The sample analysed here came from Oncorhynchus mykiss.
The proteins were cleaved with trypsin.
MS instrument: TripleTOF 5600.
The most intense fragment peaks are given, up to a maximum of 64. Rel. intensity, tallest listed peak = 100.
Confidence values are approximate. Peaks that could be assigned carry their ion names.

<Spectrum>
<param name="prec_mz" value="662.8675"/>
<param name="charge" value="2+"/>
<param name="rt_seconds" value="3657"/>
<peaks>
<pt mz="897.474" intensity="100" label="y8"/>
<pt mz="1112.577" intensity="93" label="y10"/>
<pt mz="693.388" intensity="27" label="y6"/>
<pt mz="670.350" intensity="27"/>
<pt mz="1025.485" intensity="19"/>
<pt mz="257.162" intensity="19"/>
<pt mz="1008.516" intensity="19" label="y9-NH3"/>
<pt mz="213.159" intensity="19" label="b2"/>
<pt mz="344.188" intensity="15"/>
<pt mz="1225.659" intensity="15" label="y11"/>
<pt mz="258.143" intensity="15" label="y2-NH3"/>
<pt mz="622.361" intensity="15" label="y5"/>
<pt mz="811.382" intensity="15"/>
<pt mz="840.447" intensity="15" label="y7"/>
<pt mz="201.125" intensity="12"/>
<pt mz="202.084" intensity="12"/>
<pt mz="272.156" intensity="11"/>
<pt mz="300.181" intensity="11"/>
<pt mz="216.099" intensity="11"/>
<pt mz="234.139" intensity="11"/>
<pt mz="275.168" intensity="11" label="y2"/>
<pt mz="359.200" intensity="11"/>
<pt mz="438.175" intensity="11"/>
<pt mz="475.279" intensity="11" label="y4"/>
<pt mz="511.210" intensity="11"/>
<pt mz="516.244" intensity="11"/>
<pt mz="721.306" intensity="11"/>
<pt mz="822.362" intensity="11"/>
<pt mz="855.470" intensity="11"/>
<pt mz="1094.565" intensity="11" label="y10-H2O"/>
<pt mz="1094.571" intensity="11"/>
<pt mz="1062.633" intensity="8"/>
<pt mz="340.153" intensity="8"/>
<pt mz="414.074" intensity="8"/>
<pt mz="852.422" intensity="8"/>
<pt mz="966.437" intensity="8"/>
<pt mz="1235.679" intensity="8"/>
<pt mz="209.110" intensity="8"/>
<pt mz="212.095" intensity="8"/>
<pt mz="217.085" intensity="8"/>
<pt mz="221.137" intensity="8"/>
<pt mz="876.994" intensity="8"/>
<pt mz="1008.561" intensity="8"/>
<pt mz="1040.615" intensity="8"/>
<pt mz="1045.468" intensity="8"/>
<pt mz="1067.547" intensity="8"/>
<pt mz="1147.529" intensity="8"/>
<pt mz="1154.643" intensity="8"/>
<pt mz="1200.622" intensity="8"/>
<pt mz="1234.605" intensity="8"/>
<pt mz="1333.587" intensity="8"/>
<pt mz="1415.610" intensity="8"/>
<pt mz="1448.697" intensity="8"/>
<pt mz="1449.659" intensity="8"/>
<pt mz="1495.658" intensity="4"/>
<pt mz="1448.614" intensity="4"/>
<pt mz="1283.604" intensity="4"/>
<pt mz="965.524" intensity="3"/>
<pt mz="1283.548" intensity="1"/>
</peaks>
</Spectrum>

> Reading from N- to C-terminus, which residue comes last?
Lysine (K)

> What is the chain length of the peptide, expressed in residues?
Its length is 12 residues.

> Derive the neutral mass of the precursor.
Taking the proton mass 1.00728 off the m/z and then multiplying by 2 gives 1323.720 Da.

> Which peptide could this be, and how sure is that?
VLSQGFAFSLQK [firm, 99%]

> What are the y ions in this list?
y2, y4, y5, y6, y7, y8, y10 and y11.